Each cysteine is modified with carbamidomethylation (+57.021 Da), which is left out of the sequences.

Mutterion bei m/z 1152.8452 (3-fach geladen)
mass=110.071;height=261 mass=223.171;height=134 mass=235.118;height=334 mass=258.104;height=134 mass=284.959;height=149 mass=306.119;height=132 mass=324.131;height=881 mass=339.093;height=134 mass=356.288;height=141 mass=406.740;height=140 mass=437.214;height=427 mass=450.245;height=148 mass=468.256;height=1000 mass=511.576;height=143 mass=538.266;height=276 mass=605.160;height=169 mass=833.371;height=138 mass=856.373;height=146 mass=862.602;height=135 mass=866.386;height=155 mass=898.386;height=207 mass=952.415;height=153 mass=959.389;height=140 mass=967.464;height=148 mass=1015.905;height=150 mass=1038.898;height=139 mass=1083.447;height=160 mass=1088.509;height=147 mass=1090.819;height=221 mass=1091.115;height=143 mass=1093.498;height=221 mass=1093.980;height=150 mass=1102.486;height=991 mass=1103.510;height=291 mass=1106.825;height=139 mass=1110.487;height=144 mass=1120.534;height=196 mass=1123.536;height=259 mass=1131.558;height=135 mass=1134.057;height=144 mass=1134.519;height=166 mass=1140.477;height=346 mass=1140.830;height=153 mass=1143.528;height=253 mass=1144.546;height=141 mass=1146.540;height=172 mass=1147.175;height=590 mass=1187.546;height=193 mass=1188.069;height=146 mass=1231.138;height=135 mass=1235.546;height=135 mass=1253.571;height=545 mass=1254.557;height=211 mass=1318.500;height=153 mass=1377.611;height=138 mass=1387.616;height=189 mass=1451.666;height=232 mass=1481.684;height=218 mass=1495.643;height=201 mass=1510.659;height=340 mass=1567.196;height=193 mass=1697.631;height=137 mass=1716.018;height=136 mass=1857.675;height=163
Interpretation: DAHLTCEAGQGIPEGTCHAAQESGPGEEVPHSK (very likely)
PTMs: only the fixed ones
Calculated mass: 3455.5106 Da
Share of listed intensity explained: 58%
Neutral mass: 3455.514 Da
Residues the ladder does not order: D1-A2, C6-A8, G9-Q10, P13-A19, A20-E22, S23-V29, P30-K33
Fragment annotation:
468.256,y_4
1102.486,y_21²⁺
324.131,b_3
1147.175,precursor-NH3³⁺
1253.571,b_12
437.214,b_4
1140.477,b_11
1510.659,y_29²⁺
235.118,int. PH
538.266,b_5
110.071,immonium H
1123.536,y_11
1451.666,y_14
1093.498,y_21-H2O²⁺
1090.819,y_31³⁺
898.386,b_8
1187.546,y_23²⁺
1567.196,y_30²⁺
1083.447,b_10
952.415,y_18-NH3²⁺
1093.980,b_21-H2O²⁺
450.245,y_4-H2O
959.389,b_18-NH3²⁺
1235.546,b_12-H2O
306.119,b_3-H2O

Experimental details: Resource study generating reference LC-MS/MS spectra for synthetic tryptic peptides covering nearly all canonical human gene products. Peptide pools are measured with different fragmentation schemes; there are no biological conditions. The sample: run type: standard. Fragmentation type: HCD. The sample consists of synthetic peptides.